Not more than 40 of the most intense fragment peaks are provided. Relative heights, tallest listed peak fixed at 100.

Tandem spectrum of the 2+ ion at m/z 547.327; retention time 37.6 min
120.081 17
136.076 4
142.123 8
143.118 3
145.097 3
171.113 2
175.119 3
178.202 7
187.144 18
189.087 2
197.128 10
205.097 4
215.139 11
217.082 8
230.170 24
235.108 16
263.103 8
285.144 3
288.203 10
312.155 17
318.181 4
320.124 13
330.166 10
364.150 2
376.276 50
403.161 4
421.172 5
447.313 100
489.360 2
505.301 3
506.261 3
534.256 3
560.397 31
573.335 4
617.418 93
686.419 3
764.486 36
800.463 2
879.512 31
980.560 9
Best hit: ITDFGLAK(tmt) (0.99)
Cleavages seen: 7 of 7; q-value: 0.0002; Protein: Epidermal growth factor receptor (Egfr, Q01279)
Ion assignments:
120.081 immonium F
143.118 int. GL-CO
171.113 int. GL
187.144 a2
189.087 int. TD-CO
197.128 b2-H2O
205.097 int. FG
215.139 b2
217.082 int. TD
230.170 intact tag
235.108 int. DF-CO
263.103 int. DF
312.155 b3-H2O
318.181 int. FGL
320.124 int. DFG
330.166 b3
364.150 int. TDF
376.276 y1
421.172 int. TDFG
447.313 y2
506.261 a5
534.256 b5
560.397 y3
617.418 y4
764.486 y5
879.512 y6
980.560 y7

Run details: The sample was prepared from Mus musculus. Sample details: run type: fraction series; material: liver; genotype: Hlcs floxed; time: 24 h fasted; tmt mix: eGFP-injected control and iCre-injected Hlcs liver knockout; fraction: 2. Enzyme used for proteolysis: trypsin. Which instrument and fragmentation? Orbitrap Fusion Lumos and HCD.